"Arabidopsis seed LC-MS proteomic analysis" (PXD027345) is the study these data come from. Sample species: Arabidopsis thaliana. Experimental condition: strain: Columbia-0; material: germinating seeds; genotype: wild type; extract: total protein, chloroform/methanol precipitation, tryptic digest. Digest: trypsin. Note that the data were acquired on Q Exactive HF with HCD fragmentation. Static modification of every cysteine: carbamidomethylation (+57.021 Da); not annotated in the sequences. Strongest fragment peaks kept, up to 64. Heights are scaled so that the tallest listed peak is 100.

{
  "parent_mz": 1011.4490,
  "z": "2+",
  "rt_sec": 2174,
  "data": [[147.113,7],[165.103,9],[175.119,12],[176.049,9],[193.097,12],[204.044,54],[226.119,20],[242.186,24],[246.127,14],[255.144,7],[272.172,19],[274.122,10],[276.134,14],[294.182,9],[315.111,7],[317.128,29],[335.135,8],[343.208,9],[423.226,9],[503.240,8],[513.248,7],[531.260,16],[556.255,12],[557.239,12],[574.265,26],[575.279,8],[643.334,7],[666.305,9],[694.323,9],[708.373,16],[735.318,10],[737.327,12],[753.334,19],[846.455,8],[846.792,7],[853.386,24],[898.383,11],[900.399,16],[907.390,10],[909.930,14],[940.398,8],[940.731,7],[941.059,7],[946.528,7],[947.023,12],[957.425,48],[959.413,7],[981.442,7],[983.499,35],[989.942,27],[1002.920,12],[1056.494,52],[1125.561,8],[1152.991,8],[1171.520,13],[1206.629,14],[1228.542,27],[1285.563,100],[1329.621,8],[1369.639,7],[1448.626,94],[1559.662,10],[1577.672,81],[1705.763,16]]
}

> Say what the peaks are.
| m/z | ion |
|---|---|
| 175.119 | y1 +R |
| 272.172 | y2 +P |
| 343.208 | y3 +A |
| 503.240 | y4 +C |
| 666.305 | y5 +Y |
| 753.334 | y6 +S |
| 900.399 | y7 +F |
| 957.425 | y8 +G |
| 1056.494 | y9 +V |
| 1171.520 | y10 +D |
| 1228.542 | y11 +G |
| 1285.563 | y12 +G |
| 1448.626 | y13 +Y |
| 1577.672 | y14 +E |
| 1705.763 | y15 +K |
| 853.386 | y15^2 |
| 909.930 | y16^2 +L |
| 204.044 | b1 +[Carbamyl]-C |
| 317.128 | b2 +L |
| 574.265 | b4 +KE |
| 737.327 | b5 +Y |
| 255.144 | y2-17 |
| 735.318 | y6-18 |
| 940.398 | y8-17 |
| 1559.662 | y14-18 |
| 556.255 | b4-18 |
| 557.239 | b4-17 |
| 176.049 | a1 |
| 242.186 | internal-LK |

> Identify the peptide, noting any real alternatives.
[Carbamyl]-CLKEYGGDVGFSYCAPR (fairly confident, 90%)

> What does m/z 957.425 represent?
The m/z 957.425 peak is y8, meaning the last 8 residues (GFSYCAPR), charge 1+.

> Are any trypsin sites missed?
Yes, 1: after K3.

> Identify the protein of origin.
Defensin-like protein 192 (ATTI7, Q42330), residues 32 to 48; the same sequence is also encoded elsewhere (other genes: 1).